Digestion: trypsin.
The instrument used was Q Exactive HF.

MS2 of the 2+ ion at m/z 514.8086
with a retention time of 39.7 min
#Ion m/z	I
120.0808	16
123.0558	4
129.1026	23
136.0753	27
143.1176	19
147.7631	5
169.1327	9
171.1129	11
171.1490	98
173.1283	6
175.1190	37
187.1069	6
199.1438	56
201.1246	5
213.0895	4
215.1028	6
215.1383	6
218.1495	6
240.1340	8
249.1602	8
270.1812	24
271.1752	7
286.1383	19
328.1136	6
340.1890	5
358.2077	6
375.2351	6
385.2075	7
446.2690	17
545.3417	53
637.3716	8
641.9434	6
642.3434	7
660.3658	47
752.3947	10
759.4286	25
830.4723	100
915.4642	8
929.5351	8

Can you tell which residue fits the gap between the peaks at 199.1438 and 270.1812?
The peaks are 71.0374 apart, matching alanine (A) with residue mass 71.0371.

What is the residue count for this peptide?
Number of residues: 10.

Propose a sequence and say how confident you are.
#1 VVAVDVASLR (prob. 99%)

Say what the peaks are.
mz,ion
830.4723,y8
171.1490,a2
199.1438,b2
545.3417,y5
660.3658,y6
175.1190,y1
759.4286,y7
270.1812,b3
143.1176,internal-VA-CO
286.1383,internal-AVD
446.2690,y4
171.1129,internal-VA
929.5351,y9
385.2075,internal-VAVD
271.1752,y2-NH3
173.1283,internal-SL-CO
375.2351,y3
215.1028,internal-VD
358.2077,y3-NH3
187.1069,internal-VD-CO
201.1246,internal-SL

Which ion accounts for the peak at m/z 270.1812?
The ion observed at m/z 270.1812 is b3. It represents the first 3 residues (VVA), charge 1+.

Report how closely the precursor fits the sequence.
Using the theoretical m/z of 514.8086, one obtains an error of +0.1 ppm.

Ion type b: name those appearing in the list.
b2 and b3.

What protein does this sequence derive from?
Probable dipeptidyl peptidase 4 (dpp4, Q4WPH9, Aspergillus fumigatus), residues 312 to 321 (other genes whose proteins hold it: 6).